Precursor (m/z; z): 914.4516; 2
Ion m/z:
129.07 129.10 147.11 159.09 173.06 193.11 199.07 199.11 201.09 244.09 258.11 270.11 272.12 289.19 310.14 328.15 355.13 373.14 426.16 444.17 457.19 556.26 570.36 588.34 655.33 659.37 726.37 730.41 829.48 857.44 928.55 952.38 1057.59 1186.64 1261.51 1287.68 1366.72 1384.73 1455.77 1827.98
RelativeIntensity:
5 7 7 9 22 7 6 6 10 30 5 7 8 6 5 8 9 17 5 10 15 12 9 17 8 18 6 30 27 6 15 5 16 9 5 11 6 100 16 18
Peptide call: DGAEAPTEEVVAAGLEAAK [99%]
Modified residues: none
Molecular formula: C77H126N20O31
Mass error: -0.6 ppm
Matched intensity: 83%
Bond coverage: 14 of 18
Source protein: Polyribonucleotide nucleotidyltransferase (pnp, A0ABY3YWZ8)
Location: 215-233
Species: Streptomyces rimosus
Neutral mass: 1826.889 Da
Residues whose order the peaks leave open: D1-G2, G14-E16
Labelled peaks: y14 1384.73; b3 244.09; y8 730.41; y9 829.48; b2 173.06; y7 659.37; y6 588.34; b4 373.14; y11 1057.59; y15 1455.77; int PTEE 457.19; y10 928.55; int PTEEV 556.26; y13 1287.68; b5 444.17; int AE 201.09; y12 1186.64; b4-H2O 355.13; int PTEEVV 655.33; int AEA 272.12; y1 147.11; y1-H2O 129.10; int PT 199.11; y14-H2O 1366.72; y3 289.19; b5-H2O 426.16; int GAE 258.11; int GA 129.07

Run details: Sampled organism(s): Streptomyces rimosus subsp. rimosus. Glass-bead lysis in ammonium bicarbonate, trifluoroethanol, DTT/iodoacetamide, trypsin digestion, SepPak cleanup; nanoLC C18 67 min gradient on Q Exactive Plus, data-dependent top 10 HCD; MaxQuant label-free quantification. The proteins underwent trypsin digestion. Processing: isotope clusters collapsed and converted to charge 1; other peaks left as measured.